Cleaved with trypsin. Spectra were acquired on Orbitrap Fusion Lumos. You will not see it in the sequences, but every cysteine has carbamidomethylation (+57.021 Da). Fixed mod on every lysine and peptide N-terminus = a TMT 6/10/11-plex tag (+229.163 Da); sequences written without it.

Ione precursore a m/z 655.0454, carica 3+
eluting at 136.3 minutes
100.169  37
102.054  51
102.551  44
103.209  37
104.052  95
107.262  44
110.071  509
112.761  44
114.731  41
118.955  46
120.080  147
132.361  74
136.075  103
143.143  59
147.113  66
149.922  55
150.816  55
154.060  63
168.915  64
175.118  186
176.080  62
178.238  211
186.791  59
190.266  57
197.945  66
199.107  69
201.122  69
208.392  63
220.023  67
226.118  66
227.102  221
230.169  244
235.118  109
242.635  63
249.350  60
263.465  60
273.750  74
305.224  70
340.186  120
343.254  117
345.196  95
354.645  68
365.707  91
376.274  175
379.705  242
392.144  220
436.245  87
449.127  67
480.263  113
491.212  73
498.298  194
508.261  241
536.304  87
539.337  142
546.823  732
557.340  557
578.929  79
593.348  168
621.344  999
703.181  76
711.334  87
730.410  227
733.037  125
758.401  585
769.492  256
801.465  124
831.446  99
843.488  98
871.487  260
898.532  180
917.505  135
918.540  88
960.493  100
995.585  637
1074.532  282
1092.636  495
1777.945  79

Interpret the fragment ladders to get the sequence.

The neutral mass calculated from the precursor m/z 655.0454 and charge 3+ is 1962.114 Da.

y series, read from the C-terminus, starting from water plus a proton (19.018):
y1 175.118: +156.100 = R
y 557.340: +382.222 = an unresolved gap
y 769.492: +212.152 = maybe L/I + V; order not shown
y 898.532: +129.040 = E
y 995.585: +97.053 = P
y 1092.636: +97.051 = P
Last y ion to MH+: 870.49 = an unresolved gap

Here is the b series, read from the N-terminus and starting from a proton (1.007):
b1 345.196: +344.189 = D with the terminal +229.16
b2 508.261: +163.065 = Y
b3 621.344: +113.083 = L/I
b4 758.401: +137.057 = H
b5 871.487: +113.086 = L/I

Partial sequence: DYLHLPPE[212.152][382.222]R. Mass does not tell L from I, so L stands for either.

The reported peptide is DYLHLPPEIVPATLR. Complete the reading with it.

212.152 = IV (calculated 212.152)
382.222 = PATL (calculated 382.222)
Whole peptide: calculated 1962.114 Da, measured 1962.114.

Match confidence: confident
Matched peaks: 175.118 is y1+ | 557.340 is y5+ | 769.492 is y7+ | 898.532 is y8+ | 995.585 is y9+ | 498.298 is y9++ | 1092.636 is y10+ | 546.823 is y10++ | 345.196 is b1+ | 508.261 is b2+ | 621.344 is b3+ | 758.401 is b4+ | 379.705 is b4++ | 871.487 is b5+ | 436.245 is b5++ | 480.263 is a2+ | 593.348 is a3+ | 730.410 is a4+ | 843.488 is a5+ | 199.107 is int(PE-CO) | 227.102 is int(PE) | 340.186 is int(PEI) | 536.304 is int(PPEIV) | 102.054 is E immonium | 110.071 is H immonium | 136.075 is Y immonium | 230.169 is whole tag